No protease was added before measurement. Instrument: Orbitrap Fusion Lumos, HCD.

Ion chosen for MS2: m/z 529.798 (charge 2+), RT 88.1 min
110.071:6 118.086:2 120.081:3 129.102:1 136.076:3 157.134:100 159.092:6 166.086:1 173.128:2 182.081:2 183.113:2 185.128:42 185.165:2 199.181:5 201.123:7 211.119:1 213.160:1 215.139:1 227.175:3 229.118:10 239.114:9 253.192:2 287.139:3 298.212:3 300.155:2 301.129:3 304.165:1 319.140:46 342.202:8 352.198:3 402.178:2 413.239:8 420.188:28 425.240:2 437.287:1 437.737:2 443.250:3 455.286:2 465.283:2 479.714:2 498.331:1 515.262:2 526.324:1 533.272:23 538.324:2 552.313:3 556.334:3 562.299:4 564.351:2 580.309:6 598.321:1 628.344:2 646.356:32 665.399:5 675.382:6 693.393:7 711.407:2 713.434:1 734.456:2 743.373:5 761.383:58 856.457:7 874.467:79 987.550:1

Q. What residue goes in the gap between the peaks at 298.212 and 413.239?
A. Difference 115.027, in line with aspartate (D) (residue mass 115.027).

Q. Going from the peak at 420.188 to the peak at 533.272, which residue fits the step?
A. For a gap of 113.084, the match is leucine or isoleucine (L/I), with residue mass 113.084.

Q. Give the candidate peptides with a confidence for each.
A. {"AIIDILTHY": "99%"}

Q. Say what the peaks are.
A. 182.08 y1, 319.14 y2, 420.19 y3, 533.27 y4, 646.36 y5, 761.38 y6, 874.47 y7, 437.74 y7++, 987.55 y8, 185.13 b2, 298.21 b3, 413.24 b4, 526.32 b5, 301.13 y2-H2O, 402.18 y3-H2O, 515.26 y4-H2O, 628.34 y5-H2O, 743.37 y6-H2O, 856.46 y7-H2O, 157.13 a2, 498.33 a5, 199.18 internal II-CO, 201.12 internal ID-CO, 211.12 internal TH-CO, 215.14 internal LT, 227.18 internal II, 229.12 internal ID, 239.11 internal TH, 342.20 internal IID, 352.20 internal LTH, 443.25 internal DILT, 455.29 internal IIDI, 465.28 internal ILTH, 110.07 imm. H, 136.08 imm. Y

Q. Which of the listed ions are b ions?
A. b2, b3, b4 and b5.

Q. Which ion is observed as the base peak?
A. Assignment for m/z 157.134: a2, i.e. the first 2 residues (AI), charge 1+, minus CO.

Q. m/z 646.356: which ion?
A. For m/z 646.356, the assignment is y5: the last 5 residues (ILTHY), charge 1+.